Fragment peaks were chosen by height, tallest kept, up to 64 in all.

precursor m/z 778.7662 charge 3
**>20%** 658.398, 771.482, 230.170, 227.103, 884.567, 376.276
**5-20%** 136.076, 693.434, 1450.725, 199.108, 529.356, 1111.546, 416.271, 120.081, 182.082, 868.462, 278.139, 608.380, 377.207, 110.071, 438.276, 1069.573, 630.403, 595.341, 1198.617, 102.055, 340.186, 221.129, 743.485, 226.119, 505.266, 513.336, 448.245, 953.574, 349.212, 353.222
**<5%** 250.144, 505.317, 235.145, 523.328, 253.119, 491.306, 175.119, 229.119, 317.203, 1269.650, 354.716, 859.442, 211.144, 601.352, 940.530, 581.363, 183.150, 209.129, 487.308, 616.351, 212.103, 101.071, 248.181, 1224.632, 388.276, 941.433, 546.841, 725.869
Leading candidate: (tmt)-SVLELIPELNEK(tmt)EEAY [99%]
Modified residues: a TMT 6/10/11-plex tag on the N-terminus and a TMT 6/10/11-plex tag on K12
Precursor mass error: -0.2 ppm
Matched intensity: 67%
Bond coverage: 11 of 15
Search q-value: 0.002
Protein: Leucine-rich PPR motif-containing protein, mitochondrial (LRPPRC, P42704)
Species: Homo sapiens
Specificity: one end was not made by the enzyme
Stretches of unproven order: P7-E8, N10-E11, K12-E14
Annotation: imm E = 102.06, imm Y = 136.08, y1 = 182.08, IP-CO internal = 183.15, PE-CO internal = 199.11, IP internal = 211.14, PE internal = 227.10, tag ion = 230.17, y2 = 253.12, b1 = 317.20, IPE internal = 340.19, a2 = 388.28, b2 = 416.27, EK(tmt) internal = 487.31, b3 = 529.36, NEK(tmt) internal = 601.35, EK(tmt)E internal = 616.35, a4 = 630.40, b4 = 658.40, y10^2 = 725.87, a5 = 743.49, b5 = 771.48, y5 = 868.46, b6 = 884.57, PELNEK(tmt) internal = 940.53, y7 = 1111.55, y8 = 1224.63, y10 = 1450.73

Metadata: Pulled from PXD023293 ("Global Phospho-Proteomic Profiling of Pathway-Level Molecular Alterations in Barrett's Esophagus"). This sample is of Homo sapiens origin. Conditions of this sample: material: esophageal biopsy; multiplexed: Barrett's esophagus, paired adjacent normal and non-Barrett's control biopsies. Proteins were cut into peptides with trypsin. Run on Q Exactive HF-X. Multiply charged fragments may be listed at their singly charged m/z, since the data were charge-deconvoluted.